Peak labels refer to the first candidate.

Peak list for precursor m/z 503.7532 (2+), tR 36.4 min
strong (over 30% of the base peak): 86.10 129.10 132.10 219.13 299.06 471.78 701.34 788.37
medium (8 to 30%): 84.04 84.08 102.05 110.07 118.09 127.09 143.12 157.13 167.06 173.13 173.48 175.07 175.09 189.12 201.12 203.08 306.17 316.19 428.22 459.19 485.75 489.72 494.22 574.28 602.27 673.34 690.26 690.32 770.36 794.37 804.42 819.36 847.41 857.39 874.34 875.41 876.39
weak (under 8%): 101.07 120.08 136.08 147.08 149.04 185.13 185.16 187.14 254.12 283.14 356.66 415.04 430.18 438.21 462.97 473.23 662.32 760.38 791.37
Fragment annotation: y1 +L at 132.10, y2 +S at 219.13, y3 +S at 306.17, y7 at 804.42, b2 +AM at 203.08, b4 +NR at 473.23, b5 +E at 602.27, b6 +V at 701.34, b7 +S at 788.37, b8 +S at 875.41, b8²⁺ at 438.21, y2-H2O at 201.12, b7-H2O at 770.36, b8-H2O at 857.39, a2 at 175.09, a5 at 574.28, a6 at 673.34, a7 at 760.38, a8 at 847.41, internal SS-CO at 147.08, internal SS at 175.07, imm E-H2O at 84.04, imm L/I at 86.10, imm E at 102.05
Proposed sequence: AMNREVSSL
Posterior probability: 99%
Mods: none
Molecular formula: C40H71N13O15S
Calculated monoisotopic mass: 1005.4913 Da
Precursor mass error: +0.5 ppm
Intensity explained: 50%
Precursor neutral mass: 1005.492 Da
Order not shown by the fragments: A1-M2, N3-R4

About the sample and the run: This one is from Homo sapiens. Recorded for this sample: run type: fraction series; strain: SK-N-MC expressing HLA-A*02:01; material: cells; health: Ewing sarcoma; treatment: interferon gamma; dose: 100 IU/mL; time: 24 h; extract: HLA class I peptides (bb7.2 immunoprecipitation); fraction: 3. The experiment did not involve protease digestion of the sample. Instrument: Orbitrap Fusion (fragmentation by HCD).